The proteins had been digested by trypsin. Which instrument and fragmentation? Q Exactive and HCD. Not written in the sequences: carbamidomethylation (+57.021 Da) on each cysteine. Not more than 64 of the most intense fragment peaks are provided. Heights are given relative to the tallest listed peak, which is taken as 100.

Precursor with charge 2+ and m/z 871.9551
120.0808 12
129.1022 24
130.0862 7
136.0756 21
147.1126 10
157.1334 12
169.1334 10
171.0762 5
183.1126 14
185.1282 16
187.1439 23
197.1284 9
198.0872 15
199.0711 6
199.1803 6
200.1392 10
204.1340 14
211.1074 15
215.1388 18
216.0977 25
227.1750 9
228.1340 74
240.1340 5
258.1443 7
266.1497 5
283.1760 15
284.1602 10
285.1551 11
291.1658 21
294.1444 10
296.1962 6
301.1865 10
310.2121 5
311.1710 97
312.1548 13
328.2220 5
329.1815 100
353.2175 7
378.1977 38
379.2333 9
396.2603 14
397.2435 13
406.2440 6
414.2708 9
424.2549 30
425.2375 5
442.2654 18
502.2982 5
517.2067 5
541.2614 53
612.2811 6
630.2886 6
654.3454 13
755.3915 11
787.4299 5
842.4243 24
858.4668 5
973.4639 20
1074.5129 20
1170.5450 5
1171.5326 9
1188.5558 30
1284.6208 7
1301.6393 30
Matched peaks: 147.1126 is y1 +K | 204.1340 is y2 +G | 291.1658 is y3 +S | 378.1977 is y4 +S | 541.2614 is y5 +Y | 654.3454 is y6 +I | 755.3915 is y7 +T | 842.4243 is y8 +S | 973.4639 is y9 +M | 1074.5129 is y10 +T | 1188.5558 is y11 +N | 1301.6393 is y12 +L | 228.1340 is b2 +LN | 329.1815 is b3 +T | 442.2654 is b4 +I | 129.1022 is y1-H2O | 130.0862 is y1-NH3 | 1170.5450 is y11-H2O | 1171.5326 is y11-NH3 | 1284.6208 is y12-NH3 | 211.1074 is b2-NH3 | 311.1710 is b3-H2O | 312.1548 is b3-NH3 | 424.2549 is b4-H2O | 425.2375 is b4-NH3 | 200.1392 is a2 | 301.1865 is a3 | 414.2708 is a4 | 187.1439 is TI-CO internal | 197.1284 is TI-H2O internal | 198.0872 is NT-H2O internal | 199.1803 is IL-CO internal | 215.1388 is TI internal | 216.0977 is NT internal | 227.1750 is IL internal | 310.2121 is TIL-H2O internal | 328.2220 is TIL internal | 136.0756 is immonium Y
Interpretation: LNTILNTMSTIYSSGK (confidence 99%)
PTMs: none | Molecular formula: C75H127N19O26S | Cleavages seen: 14 of 15 | Neutral mass: 1741.896 Da